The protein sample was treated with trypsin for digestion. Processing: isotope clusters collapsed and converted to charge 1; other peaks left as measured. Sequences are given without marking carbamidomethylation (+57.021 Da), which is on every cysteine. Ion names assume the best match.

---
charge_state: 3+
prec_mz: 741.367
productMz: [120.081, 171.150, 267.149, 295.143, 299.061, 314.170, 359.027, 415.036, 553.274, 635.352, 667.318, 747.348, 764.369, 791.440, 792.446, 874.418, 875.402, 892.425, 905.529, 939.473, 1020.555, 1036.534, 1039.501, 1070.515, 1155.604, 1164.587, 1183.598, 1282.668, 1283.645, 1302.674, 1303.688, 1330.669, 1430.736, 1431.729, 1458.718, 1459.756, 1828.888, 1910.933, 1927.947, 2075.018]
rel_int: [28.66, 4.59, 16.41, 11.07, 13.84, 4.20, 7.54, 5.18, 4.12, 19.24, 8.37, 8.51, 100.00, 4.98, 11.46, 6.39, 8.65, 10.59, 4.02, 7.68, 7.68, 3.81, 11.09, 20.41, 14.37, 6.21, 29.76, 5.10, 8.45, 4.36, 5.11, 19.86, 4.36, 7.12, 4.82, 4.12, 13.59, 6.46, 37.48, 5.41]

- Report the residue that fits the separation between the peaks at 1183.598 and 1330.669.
  The interval measures 147.071 and matches phenylalanine (F), residue mass 147.068.

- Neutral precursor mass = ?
  Taking the proton mass 1.00728 off the m/z and then multiplying by 3 gives 2221.079 Da.

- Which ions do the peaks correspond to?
  y4 (553.274) | y5 (667.318) | y6 (764.369) | y7 (892.425) | y8 (1039.501) | y14 (1828.888) | y15 (1927.947) | y16 (2075.018) | b2 (295.143) | b7 (939.473) | b8 (1070.515) | b9 (1183.598) | b10 (1330.669) | b11 (1458.718) | y6-17 (747.348) | y7-18 (874.418) | y7-17 (875.402) | y15-17 (1910.933) | a2 (267.149) | a9 (1155.604) | a10 (1302.674) | a11 (1430.736) | imm(F) (120.081) | a10 M+1 (1303.688) | a11 M+1 (1431.729)

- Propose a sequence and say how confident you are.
  #1 FFVYRPEMLFQPNTYNR 99%

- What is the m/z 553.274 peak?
  The ion at m/z 553.274 is y4, corresponding to the last 4 residues (TYNR), charge 1+.